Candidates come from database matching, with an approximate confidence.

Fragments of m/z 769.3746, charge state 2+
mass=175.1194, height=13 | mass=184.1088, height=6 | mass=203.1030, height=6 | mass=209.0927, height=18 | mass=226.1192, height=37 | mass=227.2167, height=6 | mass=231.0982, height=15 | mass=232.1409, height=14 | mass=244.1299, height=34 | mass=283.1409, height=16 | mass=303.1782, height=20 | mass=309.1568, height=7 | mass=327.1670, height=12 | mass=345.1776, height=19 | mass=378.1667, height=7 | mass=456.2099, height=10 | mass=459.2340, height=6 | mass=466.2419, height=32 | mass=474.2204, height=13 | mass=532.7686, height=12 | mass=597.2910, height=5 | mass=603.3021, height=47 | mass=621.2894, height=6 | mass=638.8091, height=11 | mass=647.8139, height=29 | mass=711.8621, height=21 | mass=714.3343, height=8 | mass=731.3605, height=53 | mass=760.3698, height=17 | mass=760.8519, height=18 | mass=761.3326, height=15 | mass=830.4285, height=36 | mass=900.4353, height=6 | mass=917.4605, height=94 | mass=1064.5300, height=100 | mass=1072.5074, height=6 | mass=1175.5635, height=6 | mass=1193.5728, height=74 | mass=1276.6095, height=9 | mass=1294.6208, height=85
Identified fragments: y1 = 175.1194; y2 = 232.1409; y3 = 303.1782; y4 = 466.2419; y5 = 603.3021; y6 = 731.3605; y7 = 830.4285; y8 = 917.4605; y8 2+ = 459.2340; y9 = 1064.5300; y9 2+ = 532.7686; y10 = 1193.5728; y10 2+ = 597.2910; y11 = 1294.6208; y11 2+ = 647.8139; y12 2+ = 711.8621; b2 = 244.1299; b3 = 345.1776; b4 = 474.2204; b5 = 621.2894; b9 = 1072.5074; y6-NH3 = 714.3343; y8-NH3 = 900.4353; y10-H2O = 1175.5635; y11-H2O = 1276.6095; y11-H2O 2+ = 638.8091; b2-H2O = 226.1192; b3-H2O = 327.1670; b4-H2O = 456.2099; precursor-H2O 2+ = 760.3698; int TE-CO = 203.1030; int TE = 231.0982; int TEF = 378.1667
Best candidate: DKTEFSVQHYAGR, probability 99%
Molecular formula: C67H100N20O22; Error: +1.7 ppm; Intensity explained: 91%; Backbone bonds with an ion: 12 of 12; From protein: Myosin-11a isoform X1 (myh11a, A0A8M9QFE6); Protein's organism: Danio rerio; Observed mass: 1536.735 Da; Residues the ladder does not order: none

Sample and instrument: The sample comes from Danio rerio. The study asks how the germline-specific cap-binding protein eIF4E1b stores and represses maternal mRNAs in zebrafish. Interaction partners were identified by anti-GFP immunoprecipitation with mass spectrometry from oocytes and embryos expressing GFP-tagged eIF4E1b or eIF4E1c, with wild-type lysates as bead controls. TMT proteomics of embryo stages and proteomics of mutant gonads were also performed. The peptides result from digestion with trypsin. Fragmented using HCD.